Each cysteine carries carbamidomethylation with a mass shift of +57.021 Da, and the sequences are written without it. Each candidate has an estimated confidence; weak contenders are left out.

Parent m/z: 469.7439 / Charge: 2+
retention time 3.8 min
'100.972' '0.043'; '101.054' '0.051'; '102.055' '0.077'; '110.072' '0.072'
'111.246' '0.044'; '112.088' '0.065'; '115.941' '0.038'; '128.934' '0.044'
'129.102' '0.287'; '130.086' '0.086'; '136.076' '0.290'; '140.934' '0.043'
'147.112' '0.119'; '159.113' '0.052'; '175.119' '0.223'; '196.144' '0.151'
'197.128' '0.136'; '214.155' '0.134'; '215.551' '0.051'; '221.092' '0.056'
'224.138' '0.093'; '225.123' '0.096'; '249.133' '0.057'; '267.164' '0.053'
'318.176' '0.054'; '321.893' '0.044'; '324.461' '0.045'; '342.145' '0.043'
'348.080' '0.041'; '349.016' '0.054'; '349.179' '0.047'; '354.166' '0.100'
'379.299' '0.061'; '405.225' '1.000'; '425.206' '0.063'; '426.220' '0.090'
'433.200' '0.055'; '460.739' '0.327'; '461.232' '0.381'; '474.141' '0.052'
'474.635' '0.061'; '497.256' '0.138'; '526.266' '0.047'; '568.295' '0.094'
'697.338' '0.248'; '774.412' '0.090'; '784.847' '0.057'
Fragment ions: 175.119 -> y1, 426.220 -> y3, 497.256 -> y4, 249.133 -> y4++, 568.295 -> y5, 697.338 -> y6, 224.138 -> b2-H2O, 225.123 -> b2-NH3, 354.166 -> b3-NH3, 425.206 -> b4-NH3, 214.155 -> a2, 460.739 -> precursor-H2O++, 461.232 -> precursor-NH3++, 102.055 -> immonium E, 110.072 -> immonium H, 112.088 -> immonium R-NH3
Peptide candidates: {"QLEAAHNR": "very high"}
Monoisotopic mass: 937.4730 Da | Precursor error: +0.3 ppm | Share of listed intensity explained: 41% | Bonds covered: 5 of 7 | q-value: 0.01 | Residues whose order the peaks leave open: Q1-L2, H6-N7

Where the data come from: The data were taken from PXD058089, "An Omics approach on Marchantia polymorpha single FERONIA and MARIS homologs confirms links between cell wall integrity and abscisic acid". Sample from Marchantia polymorpha. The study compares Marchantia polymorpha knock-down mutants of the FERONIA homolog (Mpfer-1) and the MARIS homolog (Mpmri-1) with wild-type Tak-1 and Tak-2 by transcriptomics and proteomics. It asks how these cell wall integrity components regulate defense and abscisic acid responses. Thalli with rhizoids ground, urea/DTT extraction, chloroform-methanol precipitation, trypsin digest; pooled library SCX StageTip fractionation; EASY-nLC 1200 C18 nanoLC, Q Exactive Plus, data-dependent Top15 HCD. Experimental condition: run type: fraction series; material: thallus with rhizoids; pooled conditions: Tak-1, Tak-2, Mpfer-1, Mpmri-1; extract: strong cation exchange fractionation; fraction: SCX fraction 8. The protein sample was treated with trypsin for digestion. Acquisition details: instrument Q Exactive Plus, fragmentation HCD.